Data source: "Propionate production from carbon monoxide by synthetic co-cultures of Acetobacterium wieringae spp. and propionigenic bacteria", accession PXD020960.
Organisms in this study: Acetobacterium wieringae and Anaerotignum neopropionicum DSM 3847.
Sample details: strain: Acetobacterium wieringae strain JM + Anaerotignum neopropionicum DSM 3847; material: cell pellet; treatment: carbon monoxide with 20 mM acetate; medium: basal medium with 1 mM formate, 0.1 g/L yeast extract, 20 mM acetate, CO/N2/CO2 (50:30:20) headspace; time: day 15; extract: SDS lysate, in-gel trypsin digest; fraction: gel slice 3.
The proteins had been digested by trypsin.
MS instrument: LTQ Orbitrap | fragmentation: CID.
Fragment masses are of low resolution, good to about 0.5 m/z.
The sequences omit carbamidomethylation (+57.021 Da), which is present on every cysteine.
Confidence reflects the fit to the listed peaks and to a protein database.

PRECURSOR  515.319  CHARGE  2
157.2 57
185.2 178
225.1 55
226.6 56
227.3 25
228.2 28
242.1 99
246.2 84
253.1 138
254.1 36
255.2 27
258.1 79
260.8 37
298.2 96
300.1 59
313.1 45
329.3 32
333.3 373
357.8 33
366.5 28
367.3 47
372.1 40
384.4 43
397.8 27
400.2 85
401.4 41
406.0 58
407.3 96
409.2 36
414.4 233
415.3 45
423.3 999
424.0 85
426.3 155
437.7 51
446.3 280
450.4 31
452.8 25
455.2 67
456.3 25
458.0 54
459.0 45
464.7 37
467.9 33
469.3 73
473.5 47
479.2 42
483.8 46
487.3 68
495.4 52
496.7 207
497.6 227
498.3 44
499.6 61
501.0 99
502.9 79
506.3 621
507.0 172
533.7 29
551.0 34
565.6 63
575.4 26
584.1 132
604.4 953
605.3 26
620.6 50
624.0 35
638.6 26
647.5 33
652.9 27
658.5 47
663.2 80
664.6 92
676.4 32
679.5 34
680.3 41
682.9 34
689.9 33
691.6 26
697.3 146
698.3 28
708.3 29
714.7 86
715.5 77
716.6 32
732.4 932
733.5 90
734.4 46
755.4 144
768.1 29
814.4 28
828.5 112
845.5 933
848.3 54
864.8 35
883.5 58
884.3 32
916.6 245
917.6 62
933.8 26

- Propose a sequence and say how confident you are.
  LALQSALSVK - 0.99

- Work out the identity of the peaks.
  a2 = 157.2, b2 = 185.2, y2-H2O = 228.2, y2 = 246.2, b3 = 298.2, y3 = 333.3, b4-NH3 = 409.2, y8++ = 423.3, b4 = 426.3, y4 = 446.3, b5-H2O = 495.4, prec-H2O++ = 506.3, y6 = 604.4, y6 13C = 605.3, b7 = 697.3, b7 13C = 698.3, y7 = 732.4, y7 13C = 733.5, y8-NH3 = 828.5, y8 = 845.5, b9 = 883.5, b9 13C = 884.3, y9 = 916.6, y9 13C = 917.6

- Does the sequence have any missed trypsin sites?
  No, none.